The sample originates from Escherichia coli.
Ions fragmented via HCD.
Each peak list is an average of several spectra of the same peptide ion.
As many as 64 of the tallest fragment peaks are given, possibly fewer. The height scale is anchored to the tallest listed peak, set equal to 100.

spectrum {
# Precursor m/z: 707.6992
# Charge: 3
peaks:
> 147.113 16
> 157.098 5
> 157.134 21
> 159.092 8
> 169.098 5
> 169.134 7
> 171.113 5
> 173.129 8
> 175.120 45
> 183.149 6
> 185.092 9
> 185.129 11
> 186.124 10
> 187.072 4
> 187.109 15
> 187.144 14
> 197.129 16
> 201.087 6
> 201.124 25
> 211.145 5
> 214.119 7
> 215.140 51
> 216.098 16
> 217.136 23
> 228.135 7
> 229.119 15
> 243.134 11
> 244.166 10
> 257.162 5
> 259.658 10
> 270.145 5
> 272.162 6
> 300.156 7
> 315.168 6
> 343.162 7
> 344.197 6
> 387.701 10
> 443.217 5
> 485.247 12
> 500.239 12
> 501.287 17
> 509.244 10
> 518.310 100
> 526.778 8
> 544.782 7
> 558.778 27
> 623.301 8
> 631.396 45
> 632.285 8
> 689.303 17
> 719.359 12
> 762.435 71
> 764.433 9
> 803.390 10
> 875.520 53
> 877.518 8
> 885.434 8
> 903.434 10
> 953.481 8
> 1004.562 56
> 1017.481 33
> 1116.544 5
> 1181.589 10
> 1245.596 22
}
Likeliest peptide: VRNDM[Oxidation]GLTN[Deamidated]VEIMIPFVR, 0.99
Modified residues: oxidation on M5 and deamidation on N9; Chemical formula: C92H153N25O28S2; Share of listed intensity explained: 60%; Protein: Phosphoenolpyruvate synthase (ppsA, P23538)
Ion assignments:
- internal GL, 171.113
- y1, 175.120
- internal IP-CO, 183.149
- internal LT-CO, 187.144
- internal LT-H2O, 197.129
- internal VE-CO, 201.124
- internal IP, 211.145
- internal LT, 215.140
- internal VE, 229.119
- internal EI, 243.134
- y2-NH3, 257.162
- y4 2+, 259.658
- internal GLT, 272.162
- internal PFV, 344.197
- b8-H2O 2+, 443.217
- b4, 485.247
- y4-NH3, 501.287
- y4, 518.310
- y5, 631.396
- b5, 632.285
- b6, 689.303
- y6, 762.435
- y7, 875.520
- b8-H2O, 885.434
- b8, 903.434
- y8, 1004.562